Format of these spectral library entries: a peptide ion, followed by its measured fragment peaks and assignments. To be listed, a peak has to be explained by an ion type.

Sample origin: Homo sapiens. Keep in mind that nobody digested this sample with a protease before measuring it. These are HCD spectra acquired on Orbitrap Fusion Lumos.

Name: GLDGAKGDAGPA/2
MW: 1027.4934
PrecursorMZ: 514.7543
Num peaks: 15
127.087 15 internal-GP-CO
143.118 69 a(2)
155.081 11 internal-GP
171.113 19 b(2)
187.108 67 y(2)
226.118 6 y(3)-H2O
244.129 10 y(3)
486.242 4 y(11)²⁺
686.347 7 y(8)
743.370 14 y(9)
785.381 9 b(9)
824.393 9 b(10)-H2O
840.383 9 y(10)-H2O
842.401 43 b(10)
858.395 100 y(10)
Confidence in the match: almost certain

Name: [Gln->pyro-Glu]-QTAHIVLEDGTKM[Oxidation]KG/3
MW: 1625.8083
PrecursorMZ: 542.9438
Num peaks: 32
110.071 9 imm(H)
243.134 9 internal-LE
287.171 20 y(3)-CH4SO
310.165 6 y(6)-H2O²⁺
319.170 41 y(6)²⁺
344.686 9 y(7)-CH4SO²⁺
351.170 9 y(3)
376.684 19 y(7)²⁺
393.187 17 a(4)
421.183 43 b(4)
448.572 11 y(12)³⁺
479.265 9 y(4)
497.748 8 y(9)²⁺
506.274 15 a(5)
521.611 59 precursor-CH4SO³⁺
521.945 62 precursor-CH4SO³⁺ 13C
534.268 54 b(5)
536.940 19 precursor-H2O³⁺
537.273 28 precursor-NH3³⁺
547.283 12 y(10)²⁺
573.338 9 y(6)-CH4SO
603.824 9 y(11)²⁺
633.336 100 b(6)
637.334 15 y(6)
688.364 16 y(7)-CH4SO
746.421 49 b(7)
752.361 22 y(7)
817.406 7 y(8)-CH4SO
863.395 9 y(8)-H2O
875.464 17 b(8)
881.404 17 y(8)
990.490 20 b(9)
Confidence in the match: almost certain